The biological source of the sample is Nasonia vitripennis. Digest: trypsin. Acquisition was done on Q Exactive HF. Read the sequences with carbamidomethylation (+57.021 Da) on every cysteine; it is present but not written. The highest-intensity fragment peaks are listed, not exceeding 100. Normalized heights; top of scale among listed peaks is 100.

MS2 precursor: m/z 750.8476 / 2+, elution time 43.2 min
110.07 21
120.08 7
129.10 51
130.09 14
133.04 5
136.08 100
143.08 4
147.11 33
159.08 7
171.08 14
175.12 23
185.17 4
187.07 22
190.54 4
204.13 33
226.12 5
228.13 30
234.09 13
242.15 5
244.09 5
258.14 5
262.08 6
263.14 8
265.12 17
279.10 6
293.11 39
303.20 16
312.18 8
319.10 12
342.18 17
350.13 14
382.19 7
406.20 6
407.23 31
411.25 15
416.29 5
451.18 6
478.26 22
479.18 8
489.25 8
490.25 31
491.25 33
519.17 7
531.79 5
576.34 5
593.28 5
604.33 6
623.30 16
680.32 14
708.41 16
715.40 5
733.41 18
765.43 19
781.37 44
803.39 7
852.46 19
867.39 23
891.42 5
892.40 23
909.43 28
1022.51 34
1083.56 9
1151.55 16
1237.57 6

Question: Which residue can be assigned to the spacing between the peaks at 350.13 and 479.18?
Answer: The spacing comes out at 129.05. That corresponds to glutamate (E), residue mass 129.04.

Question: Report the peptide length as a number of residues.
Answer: Number of residues: 13.

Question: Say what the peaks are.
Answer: y1-18 at 129.10; y1-17 at 130.09; imm Y at 136.08; y1 at 147.11; a2 at 159.08; b2 at 187.07; internal LQ at 242.15; internal EY-28 at 265.12; internal EY at 293.11; b3 at 350.13; y7-18^2+ at 382.19; internal YEL at 406.20; y3 at 407.23; a4 at 451.18; y4 at 478.26; b4 at 479.18; y5 at 593.28; y6 at 680.32; y7 at 781.37; y8-18 at 891.42; y8-17 at 892.40; y8 at 909.43; y9 at 1022.51; y10 at 1151.55

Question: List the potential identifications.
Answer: GEYELQTSDAPYK
Match confidence: very high, 99%
Lower-ranked matches: none

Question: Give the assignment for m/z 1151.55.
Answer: The peak at m/z 1151.55 is the ion y10, which here means the last 10 residues (ELQTSDAPYK), charge 1+.

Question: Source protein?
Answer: Glycine--tRNA ligase (100123216, A0A7M7GBT4), residues 542 to 554.

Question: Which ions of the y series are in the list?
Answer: y1, y3, y4, y5, y6, y7, y8, y9 and y10.

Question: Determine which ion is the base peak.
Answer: m/z 136.08 represents imm Y, namely the immonium ion of tyrosine.